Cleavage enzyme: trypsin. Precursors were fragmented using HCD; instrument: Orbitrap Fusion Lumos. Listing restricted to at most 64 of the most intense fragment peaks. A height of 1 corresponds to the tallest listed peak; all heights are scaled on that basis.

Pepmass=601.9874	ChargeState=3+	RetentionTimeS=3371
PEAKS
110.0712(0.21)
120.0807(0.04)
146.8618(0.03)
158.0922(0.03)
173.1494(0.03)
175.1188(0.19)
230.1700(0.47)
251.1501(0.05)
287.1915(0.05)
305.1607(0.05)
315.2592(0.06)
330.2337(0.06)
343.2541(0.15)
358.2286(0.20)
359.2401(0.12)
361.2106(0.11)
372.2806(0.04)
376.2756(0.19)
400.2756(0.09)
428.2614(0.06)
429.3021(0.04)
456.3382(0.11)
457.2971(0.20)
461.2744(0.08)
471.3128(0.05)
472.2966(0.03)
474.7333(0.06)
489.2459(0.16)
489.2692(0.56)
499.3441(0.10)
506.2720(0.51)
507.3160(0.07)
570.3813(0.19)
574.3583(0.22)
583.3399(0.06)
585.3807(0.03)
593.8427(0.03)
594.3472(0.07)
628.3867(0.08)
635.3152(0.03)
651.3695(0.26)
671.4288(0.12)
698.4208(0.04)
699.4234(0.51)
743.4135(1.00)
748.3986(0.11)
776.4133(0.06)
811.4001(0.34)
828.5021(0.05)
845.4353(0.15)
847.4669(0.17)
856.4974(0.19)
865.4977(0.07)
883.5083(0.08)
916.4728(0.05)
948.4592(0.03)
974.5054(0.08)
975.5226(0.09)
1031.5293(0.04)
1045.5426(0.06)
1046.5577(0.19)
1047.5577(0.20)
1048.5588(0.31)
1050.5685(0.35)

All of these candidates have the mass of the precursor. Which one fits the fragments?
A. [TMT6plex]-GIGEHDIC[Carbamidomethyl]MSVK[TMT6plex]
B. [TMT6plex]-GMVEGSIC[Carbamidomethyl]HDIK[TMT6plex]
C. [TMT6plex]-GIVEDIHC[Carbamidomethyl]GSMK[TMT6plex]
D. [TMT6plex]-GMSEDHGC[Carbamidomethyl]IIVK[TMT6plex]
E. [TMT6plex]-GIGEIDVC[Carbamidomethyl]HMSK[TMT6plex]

Selected: C, [TMT6plex]-GIVEDIHC[Carbamidomethyl]GSMK[TMT6plex]. b and y ions with a match: 4 for A, 2 for B, 13 for C, 2 for D and 6 for E.

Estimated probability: 99%
Peaks accounted for: Imm-H (110.0712) | cleaved tag (230.1700) | b1 (287.1915) | a2 (372.2806) | y1 (376.2756) | b2 (400.2756) | y6²⁺ (474.7333) | b3 (499.3441) | y2 (507.3160) | y3 (594.3472) | b4 (628.3867) | y4 (651.3695) | b5 (743.4135) | y5 (811.4001) | a6 (828.5021) | b6 (856.4974) | y6 (948.4592)